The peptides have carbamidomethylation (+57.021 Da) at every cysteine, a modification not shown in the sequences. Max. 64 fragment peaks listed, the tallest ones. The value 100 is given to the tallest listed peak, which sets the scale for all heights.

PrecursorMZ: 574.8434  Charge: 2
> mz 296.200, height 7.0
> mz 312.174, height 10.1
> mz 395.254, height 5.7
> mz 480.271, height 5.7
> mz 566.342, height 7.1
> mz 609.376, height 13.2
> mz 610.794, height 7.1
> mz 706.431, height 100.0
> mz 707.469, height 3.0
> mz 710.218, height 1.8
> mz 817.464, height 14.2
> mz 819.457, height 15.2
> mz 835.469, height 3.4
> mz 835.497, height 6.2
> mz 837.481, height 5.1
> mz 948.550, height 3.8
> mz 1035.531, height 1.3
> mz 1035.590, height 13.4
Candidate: LSLEPLIAHR
Confidence: 0.99
Modifications: none
Calculated mass: 1147.6713 Da
Precursor mass error: +0.8 ppm
Cleavages seen: 6 of 9
Source protein: Galactitol 1-phosphate 5-dehydrogenase (gatD, P0A9S4)
Residues: 311-320
Order not fixed by the main ion series: L6-A8, H9-R10
Identified fragments:
- y(6), 706.43
- y(7)-18, 817.46
- y(9), 1035.59
- y(5), 609.38
- y(2), 312.17
- y(8), 948.55
- y(7), 835.47

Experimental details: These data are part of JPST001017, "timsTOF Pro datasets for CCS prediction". The sample was prepared from Escherichia coli. Tryptic digest of Escherichia coli proteins was fractionated by strong cation exchange (SCX) StageTips and measured on a trapped ion mobility instrument. The data serve to test a model that predicts peptide collision cross section (CCS) values. The sample: run type: fraction series; extract: tryptic digest, SCX StageTip fractionation; fraction: SCX fraction 1. Cleaved with trypsin. Instrument: timsTOF Pro.